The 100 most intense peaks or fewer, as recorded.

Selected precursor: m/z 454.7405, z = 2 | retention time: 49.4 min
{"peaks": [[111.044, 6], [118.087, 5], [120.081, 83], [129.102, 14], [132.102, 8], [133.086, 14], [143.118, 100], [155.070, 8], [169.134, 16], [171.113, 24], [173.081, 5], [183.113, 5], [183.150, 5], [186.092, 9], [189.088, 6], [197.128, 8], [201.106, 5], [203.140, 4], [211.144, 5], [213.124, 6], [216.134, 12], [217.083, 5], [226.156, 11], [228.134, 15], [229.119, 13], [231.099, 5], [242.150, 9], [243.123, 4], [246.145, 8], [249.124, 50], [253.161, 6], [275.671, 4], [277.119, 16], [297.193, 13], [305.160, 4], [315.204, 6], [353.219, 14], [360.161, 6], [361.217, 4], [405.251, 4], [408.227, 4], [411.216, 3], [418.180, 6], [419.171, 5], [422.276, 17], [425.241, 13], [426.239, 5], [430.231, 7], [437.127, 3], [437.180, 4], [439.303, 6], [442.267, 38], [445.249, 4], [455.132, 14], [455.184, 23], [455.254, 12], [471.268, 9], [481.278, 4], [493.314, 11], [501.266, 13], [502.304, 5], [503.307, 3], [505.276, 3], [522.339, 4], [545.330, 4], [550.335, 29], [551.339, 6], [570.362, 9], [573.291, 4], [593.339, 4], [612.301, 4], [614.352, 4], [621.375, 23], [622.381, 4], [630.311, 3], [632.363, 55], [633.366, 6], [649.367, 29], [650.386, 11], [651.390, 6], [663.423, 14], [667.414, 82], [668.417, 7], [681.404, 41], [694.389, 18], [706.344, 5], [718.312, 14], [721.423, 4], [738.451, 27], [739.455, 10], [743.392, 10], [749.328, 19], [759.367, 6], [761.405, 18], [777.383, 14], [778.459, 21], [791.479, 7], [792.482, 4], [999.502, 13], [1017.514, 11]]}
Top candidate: FESKVDAI (0.98)
Elemental formula: C41H65N9O14
Monoisotopic mass: 907.4651 Da
From protein: Collagen alpha-3(VI) chain (COL6A3, P12111)
Fragment matches: 120.08: immonium F | 632.36: y(6) | 249.12: a(2) | 761.41: y(7) | 277.12: b(2) | 777.38: b(7) | 297.19: int SKV-H2O | 743.39: y(7)-H2O | 132.10: y(1) | 430.23: int SKVD | 633.37: y(6) iso1 | 315.20: int SKV | 759.37: b(7)-H2O | 706.34: b(6) | 203.14: y(2) | 545.33: y(5) | 614.35: y(6)-H2O
Further peaks fit a co-eluting peptide: GLAPKPVQV [z=2] - 118.09: y(1) | 171.11: b(2) | 242.15: b(3) | 246.15: y(2) | 442.27: y(4) | 570.36: y(5) | 663.42: b(7) | 667.41: y(6) | 738.45: y(7) | 791.48: b(8)

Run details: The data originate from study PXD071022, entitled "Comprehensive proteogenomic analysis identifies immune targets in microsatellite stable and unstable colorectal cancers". Species sampled: Homo sapiens. Recorded for this sample: material: primary tumor tissue (large intestine); clinical group: mucinous adenocarcinoma; extract: HLA class I peptides (W6/32 immunoprecipitation). The workflow contained no protease digestion step. Data acquired on Orbitrap Ascend.